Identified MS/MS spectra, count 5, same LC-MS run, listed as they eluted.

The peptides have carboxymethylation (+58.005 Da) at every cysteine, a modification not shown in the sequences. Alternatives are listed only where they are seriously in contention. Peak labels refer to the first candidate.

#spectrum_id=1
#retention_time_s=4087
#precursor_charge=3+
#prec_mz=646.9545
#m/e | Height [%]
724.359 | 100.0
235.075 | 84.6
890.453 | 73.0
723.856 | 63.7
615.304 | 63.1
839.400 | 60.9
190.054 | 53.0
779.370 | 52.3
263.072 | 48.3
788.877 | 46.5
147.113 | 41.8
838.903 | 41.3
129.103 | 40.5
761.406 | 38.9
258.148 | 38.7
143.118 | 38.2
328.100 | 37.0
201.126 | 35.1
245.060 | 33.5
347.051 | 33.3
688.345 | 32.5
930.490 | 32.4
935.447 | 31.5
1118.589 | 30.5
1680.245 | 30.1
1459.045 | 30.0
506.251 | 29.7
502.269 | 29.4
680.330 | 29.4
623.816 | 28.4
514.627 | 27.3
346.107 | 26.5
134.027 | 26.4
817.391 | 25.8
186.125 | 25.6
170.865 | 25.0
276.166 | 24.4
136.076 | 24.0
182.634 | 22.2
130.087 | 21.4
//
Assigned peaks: 147.113 y1 +K, 761.406 y6, 890.453 y7 +E, 502.269 y8^2 +I, 623.816 y10^2 +QD, 688.345 y11^2 +E, 723.856 y12^2 +A, 838.903 y14^2 +TE, 263.072 b2 +CT, 129.103 y1-H2O, 130.087 y1-NH3, 258.148 y2-H2O, 615.304 y10-NH3^2, 779.370 y13-H2O^2, 245.060 b2-H2O, 346.107 b3-H2O, 134.027 a1, 235.075 a2, 724.359 y12^2 M+1, 839.400 y14^2 M+1
Candidate: CTTEAEQDIEEEKVEK, 99%
Explained intensity: 60%
Residues whose order the peaks leave open: C1-T2, T3-E4, Q7-D8, E11-E15

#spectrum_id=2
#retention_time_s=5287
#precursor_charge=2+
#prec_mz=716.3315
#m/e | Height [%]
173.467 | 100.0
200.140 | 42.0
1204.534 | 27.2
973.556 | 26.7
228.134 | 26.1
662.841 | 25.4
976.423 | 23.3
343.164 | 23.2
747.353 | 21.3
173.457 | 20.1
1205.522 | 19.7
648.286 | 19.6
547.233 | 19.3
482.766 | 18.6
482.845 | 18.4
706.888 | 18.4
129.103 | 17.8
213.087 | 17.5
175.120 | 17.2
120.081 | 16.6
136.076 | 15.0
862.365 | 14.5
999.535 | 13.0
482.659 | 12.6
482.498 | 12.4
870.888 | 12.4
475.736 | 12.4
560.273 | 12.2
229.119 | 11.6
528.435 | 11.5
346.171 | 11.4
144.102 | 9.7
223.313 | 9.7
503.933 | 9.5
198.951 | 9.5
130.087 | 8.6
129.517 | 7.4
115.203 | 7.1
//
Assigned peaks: 175.120 y1 +R, 547.233 y4 +PNC, 648.286 y5 +T, 747.353 y6 +V, 862.365 y7 +D, 976.423 y8 +N, 1204.534 y10 +DI, 228.134 b2 +NI, 343.164 b3 +D, 200.140 a2
Candidate: NIDINDVTPNCR, 99%
Explained intensity: 33%
Residues whose order the peaks leave open: N1-I2, P9-C11

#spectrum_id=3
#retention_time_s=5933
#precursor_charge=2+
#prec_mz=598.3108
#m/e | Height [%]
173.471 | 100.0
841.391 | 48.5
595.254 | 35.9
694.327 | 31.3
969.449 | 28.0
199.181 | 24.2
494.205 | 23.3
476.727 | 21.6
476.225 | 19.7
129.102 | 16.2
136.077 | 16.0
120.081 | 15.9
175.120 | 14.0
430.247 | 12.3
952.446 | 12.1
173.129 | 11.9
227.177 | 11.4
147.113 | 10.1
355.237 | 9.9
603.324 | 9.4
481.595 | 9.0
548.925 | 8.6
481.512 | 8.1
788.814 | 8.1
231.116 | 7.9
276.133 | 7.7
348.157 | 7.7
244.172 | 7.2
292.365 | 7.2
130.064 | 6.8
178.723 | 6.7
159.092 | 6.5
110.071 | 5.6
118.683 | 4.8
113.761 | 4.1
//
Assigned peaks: 175.120 y1 +R, 494.205 y4 +GTC, 595.254 y5 +T, 694.327 y6 +V, 841.391 y7 +F, 969.449 y8 +Q, 227.177 b2 +LL, 355.237 b3 +Q, 476.225 y8-H2O^2, 199.181 a2, 276.133 QF internal, 120.081 Imm-F, 476.727 y8-H2O^2 M+1
Candidate: LLQFVTGTCR, 99%
Explained intensity: 50%
Residues whose order the peaks leave open: G7-C9

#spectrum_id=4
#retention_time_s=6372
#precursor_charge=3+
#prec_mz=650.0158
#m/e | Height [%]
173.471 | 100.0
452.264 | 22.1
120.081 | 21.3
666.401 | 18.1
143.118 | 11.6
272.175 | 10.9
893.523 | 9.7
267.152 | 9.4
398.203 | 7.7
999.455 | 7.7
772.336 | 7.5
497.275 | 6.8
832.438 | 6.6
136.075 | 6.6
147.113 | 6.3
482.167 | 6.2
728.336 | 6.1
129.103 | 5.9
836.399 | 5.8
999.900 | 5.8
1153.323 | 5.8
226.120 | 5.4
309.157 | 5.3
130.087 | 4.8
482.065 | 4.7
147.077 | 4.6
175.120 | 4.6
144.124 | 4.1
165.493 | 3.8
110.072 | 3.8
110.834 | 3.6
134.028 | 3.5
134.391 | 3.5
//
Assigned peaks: 147.113 y1 +K, 452.264 y4 +PAH, 666.401 y6 +TL, 893.523 y8 +NI, 497.275 b5, 129.103 y1-H2O, 130.087 y1-NH3, 267.152 y2-NH3, 832.438 y15-NH3^2, 143.118 a2, 398.203 PQTA internal, 110.072 Imm-H
Candidate: GLPQTAVCNLNITLPAHK, 90%
Explained intensity: 33%
Residues whose order the peaks leave open: G1-T5, A6-L10, N11-I12, T13-L14, P15-H17

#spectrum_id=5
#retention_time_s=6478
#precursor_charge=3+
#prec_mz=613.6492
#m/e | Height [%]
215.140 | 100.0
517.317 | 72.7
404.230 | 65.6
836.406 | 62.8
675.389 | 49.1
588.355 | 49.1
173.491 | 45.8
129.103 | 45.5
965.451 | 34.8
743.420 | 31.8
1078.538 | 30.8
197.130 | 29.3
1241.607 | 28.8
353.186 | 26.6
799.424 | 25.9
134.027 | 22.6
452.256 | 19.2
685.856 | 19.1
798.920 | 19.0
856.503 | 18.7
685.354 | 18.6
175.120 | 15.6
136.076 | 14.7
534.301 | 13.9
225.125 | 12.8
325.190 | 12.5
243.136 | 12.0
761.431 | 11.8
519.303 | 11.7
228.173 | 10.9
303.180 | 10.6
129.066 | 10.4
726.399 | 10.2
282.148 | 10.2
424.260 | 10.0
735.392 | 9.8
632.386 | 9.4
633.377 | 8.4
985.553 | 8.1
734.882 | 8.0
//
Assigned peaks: 175.120 y1 +R, 303.180 y2 +Q, 404.230 y3 +T, 517.317 y4 +L, 588.355 y5 +A, 675.389 y6 +S, 836.406 y7 +C, 965.451 y8 +E, 1078.538 y9 +L, 1241.607 y10 +Y, 685.354 y11^2 +K, 734.882 y12^2 +V, 798.920 y14^2 +GA, 243.136 b2 +EI, 761.431 b7, 225.125 b2-H2O, 282.148 b3-H2O, 353.186 b4-H2O, 452.256 b5-H2O, 743.420 b7-H2O, 856.503 b8-H2O, 985.553 b9-H2O, 215.140 a2, 129.066 GA internal, 228.173 VK internal, 534.301 KYLE internal, 136.076 Imm-Y, 685.856 y11^2 M+1, 799.424 y14^2 M+1
Candidate: EIGAVKYLECSALTQR, 99%
Explained intensity: 79%
Residues whose order the peaks leave open: E1-I2, G3-A4

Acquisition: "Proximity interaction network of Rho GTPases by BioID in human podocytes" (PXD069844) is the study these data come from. Biological source: Homo sapiens. Doxycycline-induced BirA-Rho GTPase, 50 uM biotin 16 h, RIPA lysis, streptavidin pulldown, gel stacking band, trypsin digestion, nanoLC 3 h gradient, Orbitrap Fusion HCD, Mascot search. Sample details: material: immortalized podocytes, streptavidin pulldown; treatment: BioID bait Rac1; genotype: wild type. The digestion used trypsin. MS instrument: Orbitrap Fusion.